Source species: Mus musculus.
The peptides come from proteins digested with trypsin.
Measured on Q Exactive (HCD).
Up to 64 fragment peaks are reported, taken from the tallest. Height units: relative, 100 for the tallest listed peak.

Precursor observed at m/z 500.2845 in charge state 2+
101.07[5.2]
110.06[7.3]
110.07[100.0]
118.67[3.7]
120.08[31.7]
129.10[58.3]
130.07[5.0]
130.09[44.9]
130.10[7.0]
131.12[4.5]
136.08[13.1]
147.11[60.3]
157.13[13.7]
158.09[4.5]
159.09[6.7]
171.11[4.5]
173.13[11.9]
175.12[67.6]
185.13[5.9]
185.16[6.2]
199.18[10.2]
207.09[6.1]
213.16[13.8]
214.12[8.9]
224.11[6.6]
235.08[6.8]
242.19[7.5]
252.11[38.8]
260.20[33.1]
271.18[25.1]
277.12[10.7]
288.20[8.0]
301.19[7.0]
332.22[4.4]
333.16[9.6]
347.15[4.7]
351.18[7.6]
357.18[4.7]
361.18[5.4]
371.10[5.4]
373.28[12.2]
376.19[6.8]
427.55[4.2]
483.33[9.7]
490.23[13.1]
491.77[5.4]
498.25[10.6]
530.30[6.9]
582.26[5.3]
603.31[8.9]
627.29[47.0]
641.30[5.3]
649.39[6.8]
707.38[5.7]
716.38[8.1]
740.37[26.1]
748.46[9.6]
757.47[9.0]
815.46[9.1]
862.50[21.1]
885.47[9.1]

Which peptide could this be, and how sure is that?
HNVFEILK
Posterior probability: 99%

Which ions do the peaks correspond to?
Imm-H (110.07) | y1 (147.11) | y1-H2O (129.10) | b5 (627.29) | y1-NH3 (130.09) | b2 (252.11) | y2 (260.20) | Imm-F (120.08) | b6 (740.37) | y7 (862.50) | internal NVFE (490.23) | y3 (373.28) | internal FE (277.12) | b4 (498.25) | b3-H2O (333.16) | y6 (748.46) | internal NV (214.12) | b3 (351.18) | y2-H2O (242.19) | internal VFE (376.19) | y5 (649.39) | b2-NH3 (235.08) | a2 (224.11) | precursor-NH3^2 (491.77)